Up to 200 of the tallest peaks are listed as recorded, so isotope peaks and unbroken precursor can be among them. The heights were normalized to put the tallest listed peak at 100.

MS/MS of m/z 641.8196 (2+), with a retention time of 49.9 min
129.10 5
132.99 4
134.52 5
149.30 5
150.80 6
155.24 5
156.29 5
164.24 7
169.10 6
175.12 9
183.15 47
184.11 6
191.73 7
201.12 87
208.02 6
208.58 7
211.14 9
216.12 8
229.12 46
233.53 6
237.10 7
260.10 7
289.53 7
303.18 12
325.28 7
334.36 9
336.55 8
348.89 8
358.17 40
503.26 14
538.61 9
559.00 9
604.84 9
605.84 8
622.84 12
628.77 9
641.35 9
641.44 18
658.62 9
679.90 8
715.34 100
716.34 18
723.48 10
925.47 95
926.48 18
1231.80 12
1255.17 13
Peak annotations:
175.12	y1
183.15	internal PL-CO
201.12	a2
211.14	internal PL
229.12	b2
303.18	y2
358.17	y6^2
503.26	y4
715.34	y6
716.34	y6+i
925.47	y8
926.48	y8+i
Rank 1: DLEPLPDAEQR
Reliability: 0.99
Modified residues: none
Backbone bonds with an ion: 6 of 10
Organism: Candidatus Thiodictyon
Order not fixed by the main ion series: D1-L2, P4-L5, P6-D7, A8-E9

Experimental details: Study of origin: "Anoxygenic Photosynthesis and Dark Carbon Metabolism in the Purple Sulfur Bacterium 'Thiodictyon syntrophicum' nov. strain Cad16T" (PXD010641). The sample comes from Candidatus Thiodictyon syntrophicum str. Cad16. The digest was prepared with trypsin. The mass spectrometer used was Q Exactive, with HCD as the fragmentation method.